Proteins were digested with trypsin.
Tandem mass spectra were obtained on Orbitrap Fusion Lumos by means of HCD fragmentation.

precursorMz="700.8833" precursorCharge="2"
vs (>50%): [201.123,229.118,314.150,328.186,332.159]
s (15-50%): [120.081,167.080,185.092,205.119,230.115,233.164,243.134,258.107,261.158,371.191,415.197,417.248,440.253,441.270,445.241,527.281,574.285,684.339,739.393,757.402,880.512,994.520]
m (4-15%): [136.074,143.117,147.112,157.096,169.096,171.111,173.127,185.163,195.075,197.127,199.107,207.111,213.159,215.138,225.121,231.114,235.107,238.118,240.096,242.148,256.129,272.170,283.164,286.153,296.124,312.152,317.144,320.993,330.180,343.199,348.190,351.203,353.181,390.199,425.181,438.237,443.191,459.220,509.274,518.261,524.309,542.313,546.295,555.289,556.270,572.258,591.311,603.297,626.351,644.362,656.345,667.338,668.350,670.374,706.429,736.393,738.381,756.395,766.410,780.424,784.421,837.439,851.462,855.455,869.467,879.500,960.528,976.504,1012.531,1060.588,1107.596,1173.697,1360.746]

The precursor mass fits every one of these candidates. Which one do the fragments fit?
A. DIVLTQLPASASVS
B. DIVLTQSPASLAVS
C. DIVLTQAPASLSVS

B - DIVLTQSPASLAVS. How many b and y ions match? 7 for A, 9 for B and 6 for C.

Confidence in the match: firm
Peaks accounted for: 201.12 = a2, 205.12 = y2, 229.12 = b2, 238.12 = internal SPA-18, 256.13 = internal SPA, 317.14 = internal TQS, 328.19 = b3, 343.20 = internal LTQ, 440.25 = internal PASLA, 441.27 = b4, 524.31 = b5-18, 542.31 = b5, 626.35 = y7-18, 644.36 = y7, 670.37 = b6, 739.39 = b7-18, 757.40 = b7, 837.44 = b8-17, 994.52 = b10-18, 1012.53 = b10, 1107.60 = b11-18